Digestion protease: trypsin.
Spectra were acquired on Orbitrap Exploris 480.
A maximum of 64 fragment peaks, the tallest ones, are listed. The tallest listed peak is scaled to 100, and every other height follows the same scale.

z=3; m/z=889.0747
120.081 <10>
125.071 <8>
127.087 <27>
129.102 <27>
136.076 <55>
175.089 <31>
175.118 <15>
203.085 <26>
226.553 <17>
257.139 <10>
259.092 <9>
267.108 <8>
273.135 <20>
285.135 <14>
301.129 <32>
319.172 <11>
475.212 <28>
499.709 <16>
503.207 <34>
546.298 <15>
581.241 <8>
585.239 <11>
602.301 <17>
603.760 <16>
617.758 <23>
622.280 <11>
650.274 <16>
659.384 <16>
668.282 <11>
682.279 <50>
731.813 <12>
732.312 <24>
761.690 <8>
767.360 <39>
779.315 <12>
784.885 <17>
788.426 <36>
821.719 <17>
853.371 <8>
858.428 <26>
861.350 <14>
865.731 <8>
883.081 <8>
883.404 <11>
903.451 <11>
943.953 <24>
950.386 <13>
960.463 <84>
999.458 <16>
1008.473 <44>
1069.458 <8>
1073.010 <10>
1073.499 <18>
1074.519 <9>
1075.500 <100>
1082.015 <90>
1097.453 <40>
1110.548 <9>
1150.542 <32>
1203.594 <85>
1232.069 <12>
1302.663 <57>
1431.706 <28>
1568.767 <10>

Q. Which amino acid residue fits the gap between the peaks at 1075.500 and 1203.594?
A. The gap equals 128.094 and corresponds to lysine (K), which has a residue mass of 128.095.

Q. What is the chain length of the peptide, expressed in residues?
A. Length: 23 residues.

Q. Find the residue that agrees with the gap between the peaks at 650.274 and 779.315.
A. The gap is 129.041, which matches glutamate (E), residue mass 129.043.

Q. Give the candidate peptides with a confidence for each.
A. {"AMYHFEGNFHEVKDGDEINLGSR": "99%"}

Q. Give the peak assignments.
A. 120.08 = immonium F | 136.08 = immonium Y | 175.09 = a2 | 175.12 = y1 | 203.09 = b2 | 257.14 = int(HF-CO) | 267.11 = int(HE) | 273.14 = int(YH-CO) | 285.14 = int(HF) | 301.13 = int(YH) | 319.17 = y3 | 475.21 = a4 | 503.21 = b4 | 546.30 = y5 | 602.30 = y11 2+ | 617.76 = b10 2+ | 622.28 = a5 | 650.27 = b5 | 659.38 = y6 | 682.28 = b11 2+ | 731.81 = b12 2+ | 767.36 = y20 3+ | 779.32 = b6 | 784.89 = y14 2+ | 788.43 = y7 | 821.72 = y21 3+ | 853.37 = b14 2+ | 858.43 = y15 2+ | 883.40 = p-NH3 3+ | 903.45 = y8 | 943.95 = y17 2+ | 950.39 = b8 | 1008.47 = y18 2+ | 1069.46 = a9 | 1073.01 = y19-H2O 2+ | 1073.50 = y19-NH3 2+ | 1075.50 = y10 | 1082.02 = y19 2+ | 1097.45 = b9 | 1150.54 = y20 2+ | 1203.59 = y11 | 1232.07 = y21 2+ | 1302.66 = y12 | 1431.71 = y13 | 1568.77 = y14